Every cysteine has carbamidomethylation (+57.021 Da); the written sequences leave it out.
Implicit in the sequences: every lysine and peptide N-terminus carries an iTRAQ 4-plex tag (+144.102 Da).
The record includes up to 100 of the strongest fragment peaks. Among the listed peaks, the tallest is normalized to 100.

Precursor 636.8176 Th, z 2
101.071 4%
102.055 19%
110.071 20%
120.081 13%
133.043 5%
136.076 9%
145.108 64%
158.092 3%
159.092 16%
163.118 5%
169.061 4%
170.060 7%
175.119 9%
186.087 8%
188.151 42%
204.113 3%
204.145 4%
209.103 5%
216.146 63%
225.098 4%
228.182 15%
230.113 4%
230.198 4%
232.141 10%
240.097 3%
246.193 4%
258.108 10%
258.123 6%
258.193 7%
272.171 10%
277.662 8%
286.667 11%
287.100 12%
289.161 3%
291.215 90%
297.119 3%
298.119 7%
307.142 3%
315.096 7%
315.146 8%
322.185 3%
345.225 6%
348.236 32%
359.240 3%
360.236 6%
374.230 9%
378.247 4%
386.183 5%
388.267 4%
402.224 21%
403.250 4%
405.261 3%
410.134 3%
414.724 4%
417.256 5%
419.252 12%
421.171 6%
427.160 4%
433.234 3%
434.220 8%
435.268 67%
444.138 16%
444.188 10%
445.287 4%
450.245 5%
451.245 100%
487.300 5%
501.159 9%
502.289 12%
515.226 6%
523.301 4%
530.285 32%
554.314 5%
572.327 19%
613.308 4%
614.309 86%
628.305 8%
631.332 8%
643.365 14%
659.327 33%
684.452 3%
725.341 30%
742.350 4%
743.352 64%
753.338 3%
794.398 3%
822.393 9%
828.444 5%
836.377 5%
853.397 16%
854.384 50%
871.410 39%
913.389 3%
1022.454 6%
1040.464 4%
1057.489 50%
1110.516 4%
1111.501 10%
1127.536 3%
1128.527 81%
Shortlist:
- AWQEYCK [99%]
Modified residues: only the fixed ones; Theoretical neutral mass: 1271.6212 Da; Precursor error: -0.5 ppm; Backbone bonds with an ion: 6 of 6; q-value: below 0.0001; Protein match: Delta(14)-sterol reductase TM7SF2 (Tm7sf2, Q71KT5); Position in protein: 401-407; Protein's organism: Mus musculus
Peaks accounted for:
ion	m/z
Q immonium	101.071
E immonium	102.055
C(cam) immonium	133.043
Y immonium	136.076
tag ion	145.108
W immonium	159.092
a1	188.151
b1	216.146
internal QE-28	230.113
internal QE-18	240.097
internal QE	258.108
y1	291.215
internal WQ	315.146
a2	374.230
b2	402.224
internal QEY	421.171
y2-18	433.234
y2-17	434.220
internal WQE	444.188
y2	451.245
a3	502.289
b3	530.285
y3	614.309
parent-17^2	628.305
a4	631.332
b4	659.327
y4-18	725.341
y4	743.352
a5	794.398
b5	822.393
y5-18	853.397
y5-17	854.384
y5	871.410
y6-17	1040.464
y6	1057.489

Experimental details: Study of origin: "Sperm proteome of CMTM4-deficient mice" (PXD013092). Sampled organism(s): Mus musculus. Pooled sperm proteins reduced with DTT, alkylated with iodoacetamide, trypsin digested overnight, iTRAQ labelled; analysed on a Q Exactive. The protease used was trypsin. What were the spectra measured on? Q Exactive.